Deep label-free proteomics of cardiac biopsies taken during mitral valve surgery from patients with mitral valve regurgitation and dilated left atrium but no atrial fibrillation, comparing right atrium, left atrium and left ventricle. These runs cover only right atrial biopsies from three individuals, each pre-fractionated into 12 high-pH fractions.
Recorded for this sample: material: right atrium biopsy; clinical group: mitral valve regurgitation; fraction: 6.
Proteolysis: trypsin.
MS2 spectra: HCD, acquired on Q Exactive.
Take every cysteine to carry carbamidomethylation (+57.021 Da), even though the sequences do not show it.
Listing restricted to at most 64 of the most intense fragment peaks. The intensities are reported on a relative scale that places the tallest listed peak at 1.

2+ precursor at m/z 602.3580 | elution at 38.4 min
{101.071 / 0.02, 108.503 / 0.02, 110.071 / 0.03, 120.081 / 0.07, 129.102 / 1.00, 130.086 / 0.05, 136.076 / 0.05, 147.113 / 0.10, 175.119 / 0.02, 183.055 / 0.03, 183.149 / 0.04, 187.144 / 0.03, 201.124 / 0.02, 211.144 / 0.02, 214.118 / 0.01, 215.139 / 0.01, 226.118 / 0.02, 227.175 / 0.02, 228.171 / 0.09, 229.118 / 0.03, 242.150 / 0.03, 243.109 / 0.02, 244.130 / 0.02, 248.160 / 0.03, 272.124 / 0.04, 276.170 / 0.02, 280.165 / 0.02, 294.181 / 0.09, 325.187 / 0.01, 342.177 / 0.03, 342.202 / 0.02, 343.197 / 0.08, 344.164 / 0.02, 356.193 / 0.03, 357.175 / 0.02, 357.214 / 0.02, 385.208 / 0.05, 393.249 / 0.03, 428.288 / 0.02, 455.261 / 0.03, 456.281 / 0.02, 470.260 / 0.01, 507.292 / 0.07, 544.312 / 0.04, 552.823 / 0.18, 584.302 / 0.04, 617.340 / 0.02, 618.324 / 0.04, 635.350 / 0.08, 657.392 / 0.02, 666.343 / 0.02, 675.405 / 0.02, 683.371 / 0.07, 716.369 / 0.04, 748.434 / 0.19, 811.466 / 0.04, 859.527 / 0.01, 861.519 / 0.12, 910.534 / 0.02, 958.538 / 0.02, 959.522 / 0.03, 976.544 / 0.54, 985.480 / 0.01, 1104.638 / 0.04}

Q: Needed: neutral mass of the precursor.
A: 1202.701 Da [(m/z − 1.00728) × 2].

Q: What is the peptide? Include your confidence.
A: VKDILQNVFK
Match confidence: 99%

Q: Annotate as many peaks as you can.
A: {"immonium Q": 101.071, "immonium F": 120.081, "y1-H2O": 129.102, "y1-NH3": 130.086, "y1": 147.113, "int DI-CO": 201.124, "b2-NH3": 211.144, "int NV": 214.118, "int IL": 227.175, "b2": 228.171, "int DI": 229.118, "int LQ": 242.150, "int QN": 243.109, "int KD": 244.130, "y2-H2O": 276.170, "y2": 294.181, "b3-H2O": 325.187, "int QNV": 342.177, "int DIL": 342.202, "b3": 343.197, "int LQN": 356.193, "int KDI": 357.214, "y3": 393.249, "a4": 428.288, "int LQNV": 455.261, "b4": 456.281, "int DILQ": 470.260, "y4": 507.292, "y9-NH3^2": 544.312, "y9^2": 552.823, "y5-NH3": 618.324, "y5": 635.350, "y6": 748.434, "b7": 811.466, "y7": 861.519, "b8": 910.534, "y8-H2O": 958.538, "y8-NH3": 959.522, "y8": 976.544, "y9": 1104.638}

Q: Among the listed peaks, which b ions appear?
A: b2, b3, b4, b7 and b8.

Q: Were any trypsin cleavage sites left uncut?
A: 1 found, after K2.

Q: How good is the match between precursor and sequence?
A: Against the calculated m/z of 602.3584, the error is -0.7 ppm.